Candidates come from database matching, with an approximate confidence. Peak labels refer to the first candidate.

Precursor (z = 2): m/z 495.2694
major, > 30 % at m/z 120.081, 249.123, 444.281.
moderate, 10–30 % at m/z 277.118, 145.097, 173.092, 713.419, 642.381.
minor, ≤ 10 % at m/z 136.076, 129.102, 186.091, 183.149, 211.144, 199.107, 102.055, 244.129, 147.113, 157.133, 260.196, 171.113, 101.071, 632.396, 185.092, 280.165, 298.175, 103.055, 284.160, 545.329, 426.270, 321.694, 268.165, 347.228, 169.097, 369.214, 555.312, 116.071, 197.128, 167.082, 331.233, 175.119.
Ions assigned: 147.11 is y1 | 260.20 is y2 | 347.23 is y3 | 444.28 is y4 | 545.33 is y5 | 642.38 is y6 | 321.69 is y6^2 | 713.42 is y7 | 277.12 is b2 | 129.10 is y1-18 | 426.27 is y4-18 | 249.12 is a2 | 167.08 is int. PS-18 | 169.10 is int. AP | 171.11 is int. PT-28 | 185.09 is int. PS | 199.11 is int. PT | 280.17 is int. PSL-18 | 298.18 is int. PSL | 102.06 is immonium E | 120.08 is immonium F
ID: FEAPTPSLK
Probability correct: 0.99
Chemical formula: C46H72N10O14
Calculated monoisotopic mass: 988.5229 Da
Protein match: Phycobiliprotein ApcE (apcE, P28035)
Position in protein: 237-245
Precursor neutral mass: 988.524 Da
Termini: one end was not made by the enzyme

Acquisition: The biological material was derived from Synechococcus elongatus PCC 7942 = FACHB-805. Recorded for this sample: strain: PCC 7942; material: isolated thylakoid membranes; genotype: wild type; medium: BG11; treatment: growth light (40 µmol photons m-2 s-1); time: 14 days. The digest was prepared with trypsin. Recorded on Q Exactive.